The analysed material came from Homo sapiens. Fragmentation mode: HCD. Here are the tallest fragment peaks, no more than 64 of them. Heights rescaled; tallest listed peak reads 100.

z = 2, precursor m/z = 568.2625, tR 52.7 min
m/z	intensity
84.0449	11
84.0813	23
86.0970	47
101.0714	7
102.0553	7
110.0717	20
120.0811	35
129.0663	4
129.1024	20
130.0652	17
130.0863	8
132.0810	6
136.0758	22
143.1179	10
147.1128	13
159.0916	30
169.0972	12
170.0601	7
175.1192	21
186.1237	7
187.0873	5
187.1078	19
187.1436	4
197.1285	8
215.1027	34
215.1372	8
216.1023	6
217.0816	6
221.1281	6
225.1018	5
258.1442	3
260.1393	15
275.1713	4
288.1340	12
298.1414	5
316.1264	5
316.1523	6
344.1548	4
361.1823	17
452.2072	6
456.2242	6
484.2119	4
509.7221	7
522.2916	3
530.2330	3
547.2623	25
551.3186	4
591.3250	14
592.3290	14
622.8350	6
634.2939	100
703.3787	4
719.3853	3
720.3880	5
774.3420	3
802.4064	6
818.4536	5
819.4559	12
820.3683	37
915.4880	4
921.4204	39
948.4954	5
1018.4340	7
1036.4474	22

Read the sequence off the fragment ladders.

Taking the precursor at m/z 568.2625 with its charge of 2+, we get a neutral mass of 1134.510 Da.

Here is the y series, read from the C-terminus and starting from water plus a proton (19.018):
y1 175.1192: +156.1014 = R
y ion 361.1823: +186.0631 = a gap that may be W, or A + D, or E + G (this step gives no order)
y ion 547.2623: +186.0800 = W
y ion 634.2939: +87.0316 = S
y ion 820.3683: +186.0744 = W
y ion 921.4204: +101.0521 = T
y ion 1036.4474: +115.0270 = D
Intact peptide (MH+) less the final y ion: 99.07 = V

Starting from a proton (1.007), the b series reads from the N-terminus:
b2 215.1027: +214.0954 = a gap that may be D + V (this step gives no order)
b3 316.1523: +101.0496 = T

These steps get as far as VDTWSW[186.0631]R, leaving the gaps open.

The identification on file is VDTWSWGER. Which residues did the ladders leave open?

The gap of 186.0631 is GE, calculated 186.064.
Total: 1134.509 Da calculated, 1134.510 Da from the precursor.

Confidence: very high, 99%
Annotated peaks: 175.1192 [y1 +R] | 361.1823 [y3 +GE] | 547.2623 [y4 +W] | 634.2939 [y5 +S] | 820.3683 [y6 +W] | 921.4204 [y7 +T] | 1036.4474 [y8 +D] | 215.1027 [b2 +VD] | 316.1523 [b3 +T] | 344.1548 [y3-NH3] | 530.2330 [y4-NH3] | 452.2072 [y7-H2O 2+] | 1018.4340 [y8-H2O] | 509.7221 [y8-H2O 2+] | 298.1414 [b3-H2O] | 187.1078 [a2] | 217.0816 [internal DT] | 260.1393 [internal TW-CO] | 288.1340 [internal TW] | 84.0449 [imm(E-H2O)] | 102.0553 [imm(E)] | 159.0916 [imm(W)]